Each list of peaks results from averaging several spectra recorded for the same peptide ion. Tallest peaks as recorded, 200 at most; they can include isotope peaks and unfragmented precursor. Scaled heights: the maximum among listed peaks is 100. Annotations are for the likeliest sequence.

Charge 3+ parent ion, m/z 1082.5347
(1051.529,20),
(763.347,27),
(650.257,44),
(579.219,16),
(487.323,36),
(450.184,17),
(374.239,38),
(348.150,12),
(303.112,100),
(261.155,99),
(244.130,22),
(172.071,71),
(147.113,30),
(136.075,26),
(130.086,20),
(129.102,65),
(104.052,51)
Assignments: 147.113 (y1), 261.155 (y2), 374.239 (y3), 487.323 (y4), 1051.529 (y9), 172.071 (b2), 303.112 (b3), 450.184 (b4), 579.219 (b5), 650.257 (b6), 763.347 (b7), 129.102 (y1-H2O), 130.086 (y1-NH3), 244.130 (y2-NH3), 348.150 (int. FEA), 104.052 (imm M), 136.075 (imm Y)
What it could be:
1. NGMFEAIINHESEQIRPLDNAYTDILNK, good
Modified residues: none
Calculated monoisotopic mass: 3244.5823 Da
Cleavages seen: 11 of 27
Protein: Methyl-accepting chemotaxis protein III (trg, P05704)
Location: 150-177
Organism: Escherichia coli

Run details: Taxonomy: Escherichia coli. Note that fragmentation was by HCD.